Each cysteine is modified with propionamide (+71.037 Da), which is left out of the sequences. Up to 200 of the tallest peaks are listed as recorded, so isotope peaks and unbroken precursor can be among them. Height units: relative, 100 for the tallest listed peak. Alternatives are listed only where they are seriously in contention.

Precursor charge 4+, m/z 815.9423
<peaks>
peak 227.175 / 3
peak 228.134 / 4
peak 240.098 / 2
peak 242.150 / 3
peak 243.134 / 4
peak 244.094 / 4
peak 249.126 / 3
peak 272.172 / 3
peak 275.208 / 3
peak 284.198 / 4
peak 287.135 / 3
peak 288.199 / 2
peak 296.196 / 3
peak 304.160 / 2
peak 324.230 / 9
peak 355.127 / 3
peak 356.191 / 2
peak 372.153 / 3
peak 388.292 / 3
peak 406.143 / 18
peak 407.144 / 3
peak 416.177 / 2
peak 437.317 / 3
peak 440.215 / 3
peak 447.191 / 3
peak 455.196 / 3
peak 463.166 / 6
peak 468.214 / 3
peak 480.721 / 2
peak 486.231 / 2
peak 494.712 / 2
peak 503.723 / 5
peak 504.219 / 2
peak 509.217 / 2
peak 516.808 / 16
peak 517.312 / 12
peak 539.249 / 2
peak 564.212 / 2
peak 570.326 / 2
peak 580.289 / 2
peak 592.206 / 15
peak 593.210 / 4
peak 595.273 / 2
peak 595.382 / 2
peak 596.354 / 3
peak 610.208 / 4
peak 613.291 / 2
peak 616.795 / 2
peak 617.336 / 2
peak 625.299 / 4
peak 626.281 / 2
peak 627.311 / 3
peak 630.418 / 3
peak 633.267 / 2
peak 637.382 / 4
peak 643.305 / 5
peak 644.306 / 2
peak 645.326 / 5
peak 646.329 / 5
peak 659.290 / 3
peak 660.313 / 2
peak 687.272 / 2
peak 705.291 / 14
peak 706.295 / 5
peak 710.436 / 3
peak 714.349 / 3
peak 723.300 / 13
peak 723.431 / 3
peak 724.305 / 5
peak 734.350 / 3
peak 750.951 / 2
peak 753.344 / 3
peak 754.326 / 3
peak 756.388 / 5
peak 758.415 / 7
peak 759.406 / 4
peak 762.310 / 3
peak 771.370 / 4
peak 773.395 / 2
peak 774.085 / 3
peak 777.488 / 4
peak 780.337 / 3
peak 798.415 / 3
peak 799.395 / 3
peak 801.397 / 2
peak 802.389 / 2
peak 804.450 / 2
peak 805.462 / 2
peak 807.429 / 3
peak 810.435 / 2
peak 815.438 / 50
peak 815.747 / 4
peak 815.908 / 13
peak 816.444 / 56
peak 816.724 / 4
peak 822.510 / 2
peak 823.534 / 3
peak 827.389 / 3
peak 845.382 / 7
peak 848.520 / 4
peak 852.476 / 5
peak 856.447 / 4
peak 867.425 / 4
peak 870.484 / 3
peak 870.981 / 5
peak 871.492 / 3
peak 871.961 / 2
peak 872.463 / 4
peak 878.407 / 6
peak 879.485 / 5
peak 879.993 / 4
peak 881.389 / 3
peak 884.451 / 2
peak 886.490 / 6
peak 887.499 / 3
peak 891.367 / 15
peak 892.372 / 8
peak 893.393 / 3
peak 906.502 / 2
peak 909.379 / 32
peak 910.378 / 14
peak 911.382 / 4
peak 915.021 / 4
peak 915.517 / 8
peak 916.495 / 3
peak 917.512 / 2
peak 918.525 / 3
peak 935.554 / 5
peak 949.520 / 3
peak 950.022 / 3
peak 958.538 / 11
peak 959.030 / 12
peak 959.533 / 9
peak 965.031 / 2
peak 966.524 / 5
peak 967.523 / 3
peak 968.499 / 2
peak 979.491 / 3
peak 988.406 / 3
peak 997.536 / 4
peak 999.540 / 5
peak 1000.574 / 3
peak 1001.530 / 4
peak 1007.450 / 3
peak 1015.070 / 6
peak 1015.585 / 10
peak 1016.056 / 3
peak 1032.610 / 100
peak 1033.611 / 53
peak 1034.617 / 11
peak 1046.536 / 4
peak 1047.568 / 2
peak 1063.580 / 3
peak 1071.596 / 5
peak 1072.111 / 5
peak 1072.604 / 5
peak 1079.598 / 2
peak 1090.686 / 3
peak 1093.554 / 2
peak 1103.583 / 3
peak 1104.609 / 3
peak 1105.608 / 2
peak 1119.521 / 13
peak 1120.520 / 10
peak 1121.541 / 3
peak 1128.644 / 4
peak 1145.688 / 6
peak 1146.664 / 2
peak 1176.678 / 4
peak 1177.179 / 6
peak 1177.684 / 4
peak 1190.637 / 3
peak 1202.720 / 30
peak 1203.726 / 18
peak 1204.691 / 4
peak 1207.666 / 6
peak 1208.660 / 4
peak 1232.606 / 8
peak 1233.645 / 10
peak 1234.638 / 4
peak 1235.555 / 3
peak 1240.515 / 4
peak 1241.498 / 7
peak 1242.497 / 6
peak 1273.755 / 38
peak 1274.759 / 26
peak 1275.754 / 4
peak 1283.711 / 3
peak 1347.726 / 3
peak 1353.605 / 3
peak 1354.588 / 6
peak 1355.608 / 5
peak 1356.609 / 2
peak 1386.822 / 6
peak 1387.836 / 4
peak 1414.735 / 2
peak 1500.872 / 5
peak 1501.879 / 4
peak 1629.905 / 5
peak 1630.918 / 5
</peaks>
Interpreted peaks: 275.208 [y_2]; 388.292 [y_3]; 630.418 [y_5]; 777.488 [y_6]; 848.520 [y_7]; 935.554 [y_8]; 1032.610 [y_9]; 516.808 [y_9^2+]; 1145.688 [y_10]; 1202.720 [y_11]; 1273.755 [y_12]; 637.382 [y_12^2+]; 1386.822 [y_13]; 1500.872 [y_14]; 750.951 [y_14^2+]; 1629.905 [y_15]; 879.485 [y_16^2+]; 915.021 [y_17^2+]; 958.538 [y_18^2+]; 1015.070 [y_19^2+]; 1071.596 [y_20^2+]; 1176.678 [y_22^2+]; 610.208 [b_5]; 723.300 [b_6]; 909.379 [b_7]; 1119.521 [b_9]; 1232.606 [b_10]; 918.525 [y_8-NH3]; 1015.585 [y_9-NH3]; 1128.644 [y_10-NH3]; 870.484 [y_16-H2O^2+]; 870.981 [y_16-NH3^2+]; 906.502 [y_17-NH3^2+]; 949.520 [y_18-H2O^2+]; 406.143 [b_3-H2O]; 463.166 [b_4-H2O]; 592.206 [b_5-H2O]; 705.291 [b_6-H2O]; 845.382 [b_7-CH4SO]; 891.367 [b_7-H2O]; 988.406 [b_8-H2O]; 249.126 [a_2]; 881.389 [a_7]; 227.175 [int. LL]; 228.134 [int. NI]; 242.150 [int. IAG]; 243.134 [int. EL]; 244.094 [int. EN]; 287.135 [int. SAQ]; 324.230 [int. PLL]; 356.191 [int. NIAG]; 372.153 [int. QEN]; 416.177 [int. SAQE]; 447.191 [int. M[Oxidation]GEL]; 486.231 [int. GELW]; 595.382 [int. PLLLSA]; 645.326 [int. PSAFLE]; 407.144 [b_3-H2O 13C]; 517.312 [y_9^2+ 13C]; 593.210 [b_5-H2O 13C]; 706.295 [b_6-H2O 13C]; 724.305 [b_6 13C]; 879.993 [y_16^2+ 13C]; 892.372 [b_7-H2O 13C]; 910.378 [b_7 13C]; 911.382 [b_7 13C2]; 915.517 [y_17^2+ 13C]; 950.022 [y_18-H2O^2+ 13C]; 1033.611 [y_9 13C]; 1034.617 [y_9 13C2]; 1120.520 [b_9 13C]; 1177.179 [y_22^2+ 13C]; 1177.684 [y_22^2+ 13C2]; 1203.726 [y_11 13C]; 1274.759 [y_12 13C]; 1275.754 [y_12 13C2]; 1387.836 [y_13 13C]; 1501.879 [y_14 13C]; 1630.918 [y_15 13C]
Suggested sequence: EFM[Oxidation]GELWPLLLSAQENIAGIPSAFLELKK
Certainty: 0.99
Other candidates: none found
Modifications: oxidation on M3 | Calculated mass: 3259.7203 Da | Precursor mass error: +6.1 ppm | Bonds covered: 21 of 28 | Species: Homo sapiens

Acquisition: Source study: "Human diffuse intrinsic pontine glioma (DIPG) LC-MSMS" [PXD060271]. Sampled organism(s): Homo sapiens. Proteolysis was carried out with trypsin. Fragmentation: HCD; instrument: Q Exactive HF.